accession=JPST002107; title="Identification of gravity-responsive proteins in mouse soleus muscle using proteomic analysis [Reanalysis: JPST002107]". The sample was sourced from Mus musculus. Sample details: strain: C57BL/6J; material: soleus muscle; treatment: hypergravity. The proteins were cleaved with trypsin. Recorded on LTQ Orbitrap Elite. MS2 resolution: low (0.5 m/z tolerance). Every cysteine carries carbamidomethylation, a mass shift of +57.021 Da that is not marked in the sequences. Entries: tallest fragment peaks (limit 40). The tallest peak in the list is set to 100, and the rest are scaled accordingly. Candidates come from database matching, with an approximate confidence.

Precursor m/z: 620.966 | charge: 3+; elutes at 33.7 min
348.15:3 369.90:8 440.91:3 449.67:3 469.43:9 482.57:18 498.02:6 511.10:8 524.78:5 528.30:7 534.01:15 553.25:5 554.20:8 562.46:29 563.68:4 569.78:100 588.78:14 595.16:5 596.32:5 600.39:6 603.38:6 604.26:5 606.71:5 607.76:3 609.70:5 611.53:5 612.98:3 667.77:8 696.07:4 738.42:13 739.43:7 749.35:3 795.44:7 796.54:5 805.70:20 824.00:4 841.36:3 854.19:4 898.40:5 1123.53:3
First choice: RGESGP[Oxidation]P[Oxidation]GQP[Oxidation]GPQGPP[Oxidation]GPK, 0.25; else none of these, 0.75
Ions assigned: 511.10 y5, 482.57 y10 2+, 600.39 b6, 898.40 b9, 449.67 b9 2+